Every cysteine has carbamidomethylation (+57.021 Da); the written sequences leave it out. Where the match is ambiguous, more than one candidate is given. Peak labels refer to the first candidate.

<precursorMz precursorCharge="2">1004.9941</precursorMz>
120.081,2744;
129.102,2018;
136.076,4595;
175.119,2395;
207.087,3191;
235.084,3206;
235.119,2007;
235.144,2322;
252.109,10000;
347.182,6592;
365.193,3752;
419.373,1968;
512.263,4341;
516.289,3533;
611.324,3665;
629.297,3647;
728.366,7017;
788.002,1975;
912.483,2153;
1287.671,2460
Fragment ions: immonium F = 120.081, y1-H2O = 129.102, immonium Y = 136.076, b2-NH3 = 235.084, b2 = 252.109, b3-H2O = 347.182, b3 = 365.193, b4 = 512.263, b5 = 611.324, y5 = 629.297, y6 = 728.366
Peptide: HNLFVVEDAAQGVMSTYK [0.90]
Modifications: none | Molecular formula: C89H137N23O28S | Calculated mass: 2007.9724 Da | Mass error: +0.6 ppm | Intensity explained: 70% | Bonds covered: 6 of 17 | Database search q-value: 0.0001 | Protein match: dTDP-4-amino-4,6-dideoxygalactose transaminase (rffA, B4F1W4) | Position in protein: 145-162 | Observed mass: 2007.974 Da | Order taken from the database: H1-N2, V6-G12, M14-K18

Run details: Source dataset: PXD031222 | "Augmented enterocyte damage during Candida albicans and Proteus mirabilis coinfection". The study covers Candida albicans and Proteus mirabilis HI4320. The sample: strain: HI4320; medium: KBM cell culture medium; treatment: none (unconditioned medium); time: 5 h. Cleavage enzyme: trypsin. The mass spectrometer used for acquisition was Q Exactive HF.